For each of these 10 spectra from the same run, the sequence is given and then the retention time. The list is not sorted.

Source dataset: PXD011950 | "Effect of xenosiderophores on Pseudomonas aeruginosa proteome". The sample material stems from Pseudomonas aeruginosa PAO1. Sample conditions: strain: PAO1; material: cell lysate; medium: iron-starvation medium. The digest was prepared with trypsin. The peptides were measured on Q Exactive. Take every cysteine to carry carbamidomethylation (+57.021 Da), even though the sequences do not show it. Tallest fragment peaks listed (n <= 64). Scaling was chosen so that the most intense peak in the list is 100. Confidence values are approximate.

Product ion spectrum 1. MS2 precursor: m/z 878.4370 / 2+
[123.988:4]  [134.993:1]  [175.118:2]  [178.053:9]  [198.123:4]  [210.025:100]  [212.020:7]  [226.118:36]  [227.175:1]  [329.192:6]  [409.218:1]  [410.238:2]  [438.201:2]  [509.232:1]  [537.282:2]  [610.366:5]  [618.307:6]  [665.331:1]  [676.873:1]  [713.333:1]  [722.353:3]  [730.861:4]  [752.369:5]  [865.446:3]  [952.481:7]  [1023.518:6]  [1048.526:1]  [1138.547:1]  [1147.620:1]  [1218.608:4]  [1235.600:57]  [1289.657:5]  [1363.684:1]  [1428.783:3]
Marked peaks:
mz,ion
175.118,y1
409.218,y3
537.282,y4
665.331,y5
752.369,y6
865.446,y7
952.481,y8
1023.518,y9
1138.547,y10
1235.600,y11
618.307,y11^2
730.861,y13^2
722.353,y13-NH3^2
410.238,ALPQ internal
438.201,PQPD internal
509.232,PQPDA internal
Match: (pyro)-QALPQPDASLSQQAYR 99%
tR = 99.3 min

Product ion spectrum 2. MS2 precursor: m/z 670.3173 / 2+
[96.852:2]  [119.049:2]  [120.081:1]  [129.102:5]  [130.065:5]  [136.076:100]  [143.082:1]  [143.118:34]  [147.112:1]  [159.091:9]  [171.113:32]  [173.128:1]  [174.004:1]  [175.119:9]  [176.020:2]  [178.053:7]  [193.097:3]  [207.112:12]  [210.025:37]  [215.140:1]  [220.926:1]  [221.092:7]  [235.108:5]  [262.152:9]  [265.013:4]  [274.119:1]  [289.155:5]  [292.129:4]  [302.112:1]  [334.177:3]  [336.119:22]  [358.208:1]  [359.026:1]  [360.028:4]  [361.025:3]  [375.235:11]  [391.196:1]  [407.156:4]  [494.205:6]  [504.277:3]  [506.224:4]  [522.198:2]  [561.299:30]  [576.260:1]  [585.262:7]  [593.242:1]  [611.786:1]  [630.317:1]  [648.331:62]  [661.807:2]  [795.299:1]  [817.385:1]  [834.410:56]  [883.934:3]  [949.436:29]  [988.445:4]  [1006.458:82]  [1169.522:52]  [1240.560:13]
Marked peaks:
mz,ion
175.119,y1
262.152,y2
375.235,y3
504.277,y4
561.299,y5
648.331,y6
834.410,y7
949.436,y8
1006.458,y9
1169.522,y10
585.262,y10^2
1240.560,y11
171.113,b2
334.177,b3
391.196,b4
506.224,b5
358.208,y3-NH3
630.317,y6-H2O
817.385,y7-NH3
988.445,y9-H2O
576.260,y10-H2O^2
143.118,a2
661.807,parent-NH3^2
193.097,YG-CO internal
207.112,AY-CO internal
221.092,YG internal
235.108,AY internal
274.119,WS internal
292.129,AYG internal
302.112,DW internal
336.119,YGD internal
407.156,AYGD internal
522.198,YGDW internal
136.076,immonium Y
159.091,immonium W
Match: VAYGDWSGELSR 99%
tR = 91.8 min

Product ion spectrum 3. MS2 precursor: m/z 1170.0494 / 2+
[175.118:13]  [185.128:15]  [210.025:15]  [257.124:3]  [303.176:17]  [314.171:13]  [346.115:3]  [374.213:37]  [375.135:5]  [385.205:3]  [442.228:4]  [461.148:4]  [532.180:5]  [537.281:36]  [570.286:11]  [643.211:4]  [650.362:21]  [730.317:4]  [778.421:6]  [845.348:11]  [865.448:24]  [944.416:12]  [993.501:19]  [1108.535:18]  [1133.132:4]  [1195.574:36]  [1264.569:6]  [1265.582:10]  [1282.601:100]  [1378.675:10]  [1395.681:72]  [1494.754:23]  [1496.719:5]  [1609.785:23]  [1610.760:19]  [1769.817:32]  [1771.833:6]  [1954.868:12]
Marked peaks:
mz,ion
175.118,y1
303.176,y2
374.213,y3
537.281,y4
650.362,y5
778.421,y6
865.448,y7
993.501,y8
1108.535,y9
1195.574,y10
1282.601,y11
1395.681,y12
1494.754,y13
1609.785,y14
1769.817,y15
1954.868,y17
185.128,b2
314.171,b3
385.205,b4
442.228,b5
570.286,b6
730.317,b7
845.348,b8
944.416,b9
1264.569,y11-H2O
1265.582,y11-NH3
1378.675,y12-NH3
257.124,AGQ internal
346.115,GQC internal
375.135,CDV internal
Match: ALEAGQCDVLSSDQSQLYAQR 99%
tR = 91.6 min

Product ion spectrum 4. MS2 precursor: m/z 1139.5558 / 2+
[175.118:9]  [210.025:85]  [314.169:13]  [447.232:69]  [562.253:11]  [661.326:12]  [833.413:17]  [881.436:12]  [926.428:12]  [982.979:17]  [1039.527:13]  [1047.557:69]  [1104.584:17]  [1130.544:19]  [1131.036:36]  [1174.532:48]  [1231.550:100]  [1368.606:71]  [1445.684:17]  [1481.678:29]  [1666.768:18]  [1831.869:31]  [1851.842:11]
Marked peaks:
mz,ion
175.118,y1
447.232,y4
562.253,y5
661.326,y6
833.413,y8
1174.532,y11
1231.550,y12
1368.606,y13
1481.678,y14
1666.768,y16
1851.842,y18
926.428,y18^2
982.979,y19^2
1039.527,y20^2
314.169,b3
1047.557,b10
1104.584,b11
1445.684,b14
1831.869,b18
1130.544,parent-H2O^2
1131.036,parent-NH3^2
Match: AELLGQGQLHGPEDTAVDSQGR 99%
tR = 80.5 min

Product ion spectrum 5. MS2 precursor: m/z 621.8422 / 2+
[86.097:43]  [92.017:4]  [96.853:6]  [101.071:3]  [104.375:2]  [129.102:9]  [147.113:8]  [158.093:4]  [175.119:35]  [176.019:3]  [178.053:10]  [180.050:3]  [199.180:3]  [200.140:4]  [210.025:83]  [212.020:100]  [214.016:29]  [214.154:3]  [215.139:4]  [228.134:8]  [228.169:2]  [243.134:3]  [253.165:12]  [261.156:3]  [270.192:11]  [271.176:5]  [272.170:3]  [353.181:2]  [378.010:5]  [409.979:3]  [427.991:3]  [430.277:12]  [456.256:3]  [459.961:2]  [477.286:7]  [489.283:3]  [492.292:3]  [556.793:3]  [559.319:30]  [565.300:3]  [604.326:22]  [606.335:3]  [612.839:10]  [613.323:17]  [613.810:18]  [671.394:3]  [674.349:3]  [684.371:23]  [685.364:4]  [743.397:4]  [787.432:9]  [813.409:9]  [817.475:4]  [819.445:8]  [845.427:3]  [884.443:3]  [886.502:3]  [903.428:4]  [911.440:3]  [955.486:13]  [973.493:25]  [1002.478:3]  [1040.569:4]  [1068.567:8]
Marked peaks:
mz,ion
175.119,y1
430.277,y4
559.319,y5
674.349,y6
787.432,y7
973.493,y9
565.300,y10^2
270.192,b2
456.256,b4
684.371,b6
813.409,b7
884.443,b8
955.486,b9
1068.567,b10
158.093,y1-NH3
271.176,y2-NH3
556.793,y10-NH3^2
253.165,b2-NH3
1040.569,a10
612.839,parent-H2O^2
215.139,EL-CO internal
243.134,EL internal
86.097,immonium L/I
Match: LRGELDEAALR 99%
tR = 71.9 min

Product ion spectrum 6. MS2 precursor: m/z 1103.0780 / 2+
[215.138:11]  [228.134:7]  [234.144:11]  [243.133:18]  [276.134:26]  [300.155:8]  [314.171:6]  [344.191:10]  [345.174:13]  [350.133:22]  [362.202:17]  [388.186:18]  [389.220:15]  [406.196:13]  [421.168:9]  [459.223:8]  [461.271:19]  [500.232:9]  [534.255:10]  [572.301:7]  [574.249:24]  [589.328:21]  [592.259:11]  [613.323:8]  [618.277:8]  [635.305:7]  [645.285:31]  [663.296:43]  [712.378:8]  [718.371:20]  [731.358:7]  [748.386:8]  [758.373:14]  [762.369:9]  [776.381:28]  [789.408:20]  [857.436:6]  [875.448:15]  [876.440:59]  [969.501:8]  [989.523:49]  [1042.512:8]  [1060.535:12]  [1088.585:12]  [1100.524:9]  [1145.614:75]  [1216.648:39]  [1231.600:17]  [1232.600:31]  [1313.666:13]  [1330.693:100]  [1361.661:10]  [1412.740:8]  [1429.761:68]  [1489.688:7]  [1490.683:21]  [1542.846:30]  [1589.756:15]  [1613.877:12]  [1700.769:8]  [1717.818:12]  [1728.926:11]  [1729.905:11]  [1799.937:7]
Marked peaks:
mz,ion
234.144,y2
362.202,y3
461.271,y4
589.328,y5
718.371,y6
789.408,y7
876.440,y8
989.523,y9
1088.585,y10
1145.614,y11
1216.648,y12
1330.693,y13
1429.761,y14
1542.846,y15
1613.877,y16
1799.937,y18
243.133,b2
406.196,b3
592.259,b5
663.296,b6
776.381,b7
875.448,b8
1060.535,b10
344.191,y3-H2O
345.174,y3-NH3
572.301,y5-NH3
1313.666,y13-NH3
1412.740,y14-NH3
388.186,b3-H2O
459.223,b4-H2O
574.249,b5-H2O
645.285,b6-H2O
758.373,b7-H2O
857.436,b8-H2O
1042.512,b10-H2O
1100.524,b11-NH3
215.138,a2
635.305,a6
748.386,a7
228.134,QV internal
300.155,DAL internal
350.133,YAD internal
421.168,YADA internal
Match: ELYADALVNAGVLSAEQVQSK 99%
tR = 119.7 min

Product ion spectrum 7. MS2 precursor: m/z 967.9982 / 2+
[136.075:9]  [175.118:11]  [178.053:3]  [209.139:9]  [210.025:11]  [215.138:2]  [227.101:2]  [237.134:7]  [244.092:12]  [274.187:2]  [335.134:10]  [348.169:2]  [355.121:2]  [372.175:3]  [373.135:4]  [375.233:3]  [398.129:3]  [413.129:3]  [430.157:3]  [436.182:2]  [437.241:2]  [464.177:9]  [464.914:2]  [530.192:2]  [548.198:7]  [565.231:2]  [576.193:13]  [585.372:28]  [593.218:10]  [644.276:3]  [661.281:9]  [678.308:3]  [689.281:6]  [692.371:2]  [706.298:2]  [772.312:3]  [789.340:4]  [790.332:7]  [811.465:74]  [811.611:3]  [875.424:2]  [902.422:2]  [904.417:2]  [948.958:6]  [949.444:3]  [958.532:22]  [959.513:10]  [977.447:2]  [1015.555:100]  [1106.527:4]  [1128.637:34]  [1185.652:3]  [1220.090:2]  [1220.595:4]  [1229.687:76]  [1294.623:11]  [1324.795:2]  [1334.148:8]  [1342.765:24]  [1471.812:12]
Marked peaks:
mz,ion
175.118,y1
274.187,y2
375.233,y3
585.372,y5
811.465,y7
958.532,y8
1015.555,y9
1128.637,y10
1229.687,y11
1342.765,y12
1471.812,y13
335.134,b3
464.177,b4
593.218,b5
706.298,b6
977.447,b9
576.193,b5-NH3
689.281,b6-NH3
789.340,b7-H2O
790.332,b7-NH3
902.422,b8-H2O
436.182,a4
678.308,a6
215.138,IT internal
227.101,PE internal
244.092,NE internal
355.121,NEE-H2O internal
372.175,EEI internal
373.135,NEE internal
430.157,GNEE internal
437.241,PEPI internal
136.075,immonium Y
Match: YGNEEITLGFPEPITVR 99%
tR = 118.5 min

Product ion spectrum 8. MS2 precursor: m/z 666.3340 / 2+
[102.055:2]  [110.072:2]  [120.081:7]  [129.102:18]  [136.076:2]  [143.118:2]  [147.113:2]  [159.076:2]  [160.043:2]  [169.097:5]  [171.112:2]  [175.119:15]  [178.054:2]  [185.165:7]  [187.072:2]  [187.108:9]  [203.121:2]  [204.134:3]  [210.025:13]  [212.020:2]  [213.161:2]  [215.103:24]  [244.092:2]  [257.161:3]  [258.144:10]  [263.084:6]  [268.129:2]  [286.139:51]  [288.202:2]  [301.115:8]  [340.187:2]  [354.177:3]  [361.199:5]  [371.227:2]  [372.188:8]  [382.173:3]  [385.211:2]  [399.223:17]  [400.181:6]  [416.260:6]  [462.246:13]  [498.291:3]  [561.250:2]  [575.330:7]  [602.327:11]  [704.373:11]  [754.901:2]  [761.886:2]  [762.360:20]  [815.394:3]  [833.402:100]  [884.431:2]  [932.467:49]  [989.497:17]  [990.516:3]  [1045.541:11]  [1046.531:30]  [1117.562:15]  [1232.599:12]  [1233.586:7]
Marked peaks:
mz,ion
175.119,y1
361.199,y2
462.246,y3
575.330,y4
704.373,y5
989.497,y8
1046.531,y9
1117.562,y10
1232.599,y11
215.103,b2
286.139,b3
400.181,b5
815.394,y6-H2O
268.129,b3-H2O
382.173,b5-H2O
187.108,a2
258.144,a3
372.188,a5
159.076,DA-CO internal
187.072,DA internal
244.092,DAG internal
301.115,DAGG internal
102.055,immonium E
Match: VDAGGVEEITWR 99%
tR = 93.2 min

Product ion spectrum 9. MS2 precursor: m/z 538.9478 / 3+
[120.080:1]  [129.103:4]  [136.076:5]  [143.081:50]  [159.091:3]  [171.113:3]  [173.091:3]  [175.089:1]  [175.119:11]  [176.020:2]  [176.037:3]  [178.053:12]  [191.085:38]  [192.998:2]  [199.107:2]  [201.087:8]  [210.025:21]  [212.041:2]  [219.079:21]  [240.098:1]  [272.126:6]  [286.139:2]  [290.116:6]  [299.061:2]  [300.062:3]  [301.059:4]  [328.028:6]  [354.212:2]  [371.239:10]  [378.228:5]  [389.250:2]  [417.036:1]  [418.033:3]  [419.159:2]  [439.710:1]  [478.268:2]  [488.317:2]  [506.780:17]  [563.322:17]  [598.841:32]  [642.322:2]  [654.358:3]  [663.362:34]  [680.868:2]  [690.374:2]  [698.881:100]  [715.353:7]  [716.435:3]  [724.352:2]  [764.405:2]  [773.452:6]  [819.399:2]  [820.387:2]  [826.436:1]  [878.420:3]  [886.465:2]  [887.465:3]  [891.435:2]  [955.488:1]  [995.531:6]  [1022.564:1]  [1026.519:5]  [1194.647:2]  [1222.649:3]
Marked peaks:
mz,ion
175.119,y1
371.239,y3
378.228,y6^2
478.268,y8^2
506.780,y9^2
563.322,y10^2
598.841,y11^2
663.362,y12^2
698.881,y13^2
764.405,y14^2
219.079,b2
290.116,b3
419.159,b4
354.212,y3-NH3
995.531,y9-NH3
654.358,y12-H2O^2
191.085,a2
171.113,IG internal
173.091,AE-CO internal
201.087,AE internal
272.126,AEA internal
Match: SMAEAIGAERVEPVR 99%
tR = 77.7 min

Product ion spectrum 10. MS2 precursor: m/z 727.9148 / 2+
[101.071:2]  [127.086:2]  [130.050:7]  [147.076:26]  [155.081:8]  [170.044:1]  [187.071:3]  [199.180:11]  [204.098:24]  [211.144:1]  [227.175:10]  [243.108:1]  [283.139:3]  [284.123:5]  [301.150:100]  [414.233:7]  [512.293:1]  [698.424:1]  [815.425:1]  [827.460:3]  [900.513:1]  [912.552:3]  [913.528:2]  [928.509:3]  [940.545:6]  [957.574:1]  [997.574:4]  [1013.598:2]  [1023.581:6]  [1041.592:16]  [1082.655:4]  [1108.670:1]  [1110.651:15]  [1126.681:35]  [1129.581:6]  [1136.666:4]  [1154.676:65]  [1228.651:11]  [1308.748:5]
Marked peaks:
mz,ion
147.076,y1
204.098,y2
301.150,y3
414.233,y4
1129.581,y10
1228.651,y11
227.175,b2
698.424,b6
827.460,b7
940.545,b8
1041.592,b9
1154.676,b10
1308.748,b12
130.050,y1-NH3
187.071,y2-NH3
283.139,y3-H2O
284.123,y3-NH3
1023.581,b9-H2O
512.293,b9-H2O^2
1136.666,b10-H2O
199.180,a2
912.552,a8
1013.598,a9
1126.681,a10
127.086,PG-CO internal
155.081,PG internal
211.144,LP internal
101.071,immonium Q
Match: IIVSEREITLPGQ 99%
tR = 96.4 min